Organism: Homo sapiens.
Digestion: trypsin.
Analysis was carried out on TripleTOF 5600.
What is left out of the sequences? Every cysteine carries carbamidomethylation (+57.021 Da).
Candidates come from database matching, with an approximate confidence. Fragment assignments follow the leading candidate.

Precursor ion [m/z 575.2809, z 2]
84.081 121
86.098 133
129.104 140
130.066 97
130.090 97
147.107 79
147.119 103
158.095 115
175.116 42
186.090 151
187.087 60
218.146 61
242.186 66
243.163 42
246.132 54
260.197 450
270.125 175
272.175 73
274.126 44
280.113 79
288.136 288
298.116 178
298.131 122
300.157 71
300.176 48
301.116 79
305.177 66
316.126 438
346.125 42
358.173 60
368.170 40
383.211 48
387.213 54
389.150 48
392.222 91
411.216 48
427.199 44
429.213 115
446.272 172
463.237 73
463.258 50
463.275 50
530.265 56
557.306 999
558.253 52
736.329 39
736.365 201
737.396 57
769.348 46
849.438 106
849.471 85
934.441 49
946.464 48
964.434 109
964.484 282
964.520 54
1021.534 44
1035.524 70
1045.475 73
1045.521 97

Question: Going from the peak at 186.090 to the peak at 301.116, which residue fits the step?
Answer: Gap of 115.026 observed, consistent with residue mass 115.027 for aspartate (D).

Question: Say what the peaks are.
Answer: 964.484 is y9 | 736.365 is y7 | 186.090 is b2 | 129.104 is y1-H2O | 86.098 is Imm-L/I | 84.081 is Imm-K-NH3 | 158.095 is a2 | 849.438 is y8 | 130.090 is y1-NH3 | 392.222 is y4 | 301.116 is b3 | 300.157 is int. ADL | 1035.524 is y10 | 305.177 is y3 | 463.258 is y5 | 389.150 is int. DLC | 946.464 is y9-H2O

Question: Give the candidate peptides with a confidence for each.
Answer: NADLCIASGTK (0.99)

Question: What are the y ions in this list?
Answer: y3, y4, y5, y7, y8, y9 and y10.

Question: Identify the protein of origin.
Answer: Recombining binding protein suppressor of hairless (RBPJ, Q06330), residues 176 to 186.

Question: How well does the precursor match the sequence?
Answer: By calculation the m/z is 575.2821, which means an error of -2.0 ppm.